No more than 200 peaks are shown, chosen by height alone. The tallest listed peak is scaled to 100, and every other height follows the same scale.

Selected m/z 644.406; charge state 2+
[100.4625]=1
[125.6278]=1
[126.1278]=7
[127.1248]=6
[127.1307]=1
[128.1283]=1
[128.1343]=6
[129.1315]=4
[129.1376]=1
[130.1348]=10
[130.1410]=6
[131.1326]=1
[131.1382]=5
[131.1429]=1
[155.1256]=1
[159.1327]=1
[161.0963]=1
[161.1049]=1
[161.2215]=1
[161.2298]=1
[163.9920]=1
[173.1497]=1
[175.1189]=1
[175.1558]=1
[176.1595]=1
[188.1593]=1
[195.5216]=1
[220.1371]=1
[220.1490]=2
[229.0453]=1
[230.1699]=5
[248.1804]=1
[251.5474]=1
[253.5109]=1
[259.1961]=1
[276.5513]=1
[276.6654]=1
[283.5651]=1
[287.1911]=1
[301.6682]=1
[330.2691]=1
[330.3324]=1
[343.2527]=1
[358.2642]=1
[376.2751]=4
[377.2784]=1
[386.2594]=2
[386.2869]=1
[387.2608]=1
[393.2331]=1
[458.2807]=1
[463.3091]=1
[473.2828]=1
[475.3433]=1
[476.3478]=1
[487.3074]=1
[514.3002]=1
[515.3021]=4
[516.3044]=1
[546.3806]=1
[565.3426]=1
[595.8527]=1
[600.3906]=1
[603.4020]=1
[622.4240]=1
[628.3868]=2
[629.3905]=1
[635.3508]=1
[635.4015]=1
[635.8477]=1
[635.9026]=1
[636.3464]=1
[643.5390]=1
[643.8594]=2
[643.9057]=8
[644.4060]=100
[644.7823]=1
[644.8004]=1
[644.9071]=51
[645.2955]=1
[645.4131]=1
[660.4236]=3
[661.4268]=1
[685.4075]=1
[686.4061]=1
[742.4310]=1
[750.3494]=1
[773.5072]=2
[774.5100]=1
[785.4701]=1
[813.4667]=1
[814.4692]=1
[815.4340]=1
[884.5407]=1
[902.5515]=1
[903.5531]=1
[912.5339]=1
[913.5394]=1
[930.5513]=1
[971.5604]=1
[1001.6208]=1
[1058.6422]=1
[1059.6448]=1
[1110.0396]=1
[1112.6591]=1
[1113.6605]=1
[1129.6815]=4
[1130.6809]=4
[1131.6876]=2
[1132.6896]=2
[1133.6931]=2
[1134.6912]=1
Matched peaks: 376.2751 (y1 +K[TMT6plex]); 475.3433 (y2 +V); 546.3806 (y3 +A); 603.4020 (y4 +G); 660.4236 (y5 +G); 773.5072 (y6 +L); 902.5515 (y7 +E); 1001.6208 (y8 +V); 287.1911 (b1 +[TMT6plex]-G); 386.2594 (b2 +V); 515.3021 (b3 +E); 628.3868 (b4 +L); 685.4075 (b5 +G); 742.4310 (b6 +G); 813.4667 (b7 +A); 912.5339 (b8 +V); 884.5407 (y7-H2O); 259.1961 (a1); 358.2642 (a2); 487.3074 (a3); 600.3906 (a4); 785.4701 (a7); 635.4015 (parent-H2O^2); 644.4060 (parent^2); 230.1699 (intact tag); 126.1278 (reporter ion); 127.1248 (reporter ion); 127.1307 (reporter ion); 128.1283 (reporter ion); 128.1343 (reporter ion); 129.1315 (reporter ion); 129.1376 (reporter ion); 130.1348 (reporter ion); 130.1410 (reporter ion); 131.1326 (reporter ion); 131.1382 (reporter ion); 131.1429 (reporter ion); 377.2784 (y1 isotope); 387.2608 (b2 isotope); 476.3478 (y2 isotope); 516.3044 (b3 isotope); 629.3905 (b4 isotope); 635.9026 (parent-H2O^2 isotope); 644.9071 (parent^2 isotope); 645.4131 (parent^2 2nd isotope); 661.4268 (y5 isotope); 686.4061 (b5 isotope); 774.5100 (y6 isotope); 814.4692 (b7 isotope); 903.5531 (y7 isotope); 913.5394 (b8 isotope)
Leading candidate: [TMT6plex]-GVELGGAVK[TMT6plex], 0.99
Modified residues: a TMT 6/10/11-plex tag on the N-terminus and a TMT 6/10/11-plex tag on K9
Calculated monoisotopic mass: 1286.7964 Da
Share of listed intensity explained: 86%
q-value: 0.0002
Taxon: Oceanidesulfovibrio marinus
Neutral mass: 1286.797 Da
Order not fixed by the main ion series: none

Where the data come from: Biological source: Oceanidesulfovibrio marinus. Recorded for this sample: run type: fraction series; strain: CS1; material: cells. The protein sample was treated with trypsin for digestion. Fragmentation was carried out by HCD, with Q Exactive Plus as the instrument.